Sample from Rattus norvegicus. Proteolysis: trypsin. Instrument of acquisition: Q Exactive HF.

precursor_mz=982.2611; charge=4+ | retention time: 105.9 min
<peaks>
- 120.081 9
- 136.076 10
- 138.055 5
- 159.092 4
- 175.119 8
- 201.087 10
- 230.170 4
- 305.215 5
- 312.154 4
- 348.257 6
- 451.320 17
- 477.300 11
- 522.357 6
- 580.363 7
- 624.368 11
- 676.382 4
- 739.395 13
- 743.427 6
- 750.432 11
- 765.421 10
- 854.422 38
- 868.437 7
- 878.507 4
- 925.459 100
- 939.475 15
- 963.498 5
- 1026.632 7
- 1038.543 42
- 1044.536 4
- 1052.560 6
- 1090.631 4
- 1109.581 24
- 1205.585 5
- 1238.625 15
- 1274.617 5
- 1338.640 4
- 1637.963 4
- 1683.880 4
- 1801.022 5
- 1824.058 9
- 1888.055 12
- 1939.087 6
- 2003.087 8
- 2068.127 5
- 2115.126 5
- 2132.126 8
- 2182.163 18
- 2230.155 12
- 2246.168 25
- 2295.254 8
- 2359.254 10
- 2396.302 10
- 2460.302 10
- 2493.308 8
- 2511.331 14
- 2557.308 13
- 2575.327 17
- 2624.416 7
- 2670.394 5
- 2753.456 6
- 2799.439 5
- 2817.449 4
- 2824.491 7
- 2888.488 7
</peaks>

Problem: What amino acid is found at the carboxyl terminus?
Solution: R (arginine).

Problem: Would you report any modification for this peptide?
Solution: Yes, this peptide carries a TMTpro tag on the N-terminus, a TMTpro tag on K19 and oxidation on M25.

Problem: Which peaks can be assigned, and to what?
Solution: F immonium (120.081); Y immonium (136.076); y1 (175.119); internal AE (201.087); intact tag (305.215); b2 (477.300); b3 (624.368); y5 (676.382); b4 (739.395); b5 (854.422); b6 (925.459); y22³⁺ (963.498); y9-CH4SO (1026.632); b7 (1038.543); y9 (1090.631); b8 (1109.581); b9 (1238.625); y11 (1637.963); y12 (1801.022); y13-CH4SO (1824.058); y13 (1888.055); y14-CH4SO (1939.087); y14 (2003.087); y15-CH4SO (2068.127); y15 (2132.126); y16-CH4SO (2182.163); y16 (2246.168); y17-CH4SO (2295.254); y17 (2359.254); y18-CH4SO (2396.302); y18 (2460.302); y19-CH4SO (2511.331); y19-H2O (2557.308); y19 (2575.327); y20-CH4SO (2624.416); y20-H2O (2670.394); y21-CH4SO (2753.456); y21-H2O (2799.439); y21 (2817.449); y22-CH4SO (2824.491); y22 (2888.488)

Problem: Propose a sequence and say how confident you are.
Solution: [+304.2071]-TAFDDAIAELDTLNEDSYK[+304.2071]DSTLIM[+15.9949]QLLR
Confidence in the match: confident
Close rivals: n/a

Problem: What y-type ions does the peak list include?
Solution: y1, y5, y9, y11, y12, y13, y14, y15, y16, y17, y18, y19, y21 and y22.

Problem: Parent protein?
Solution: 14-3-3 protein gamma (Ywhag, P61983), residues 199 to 227.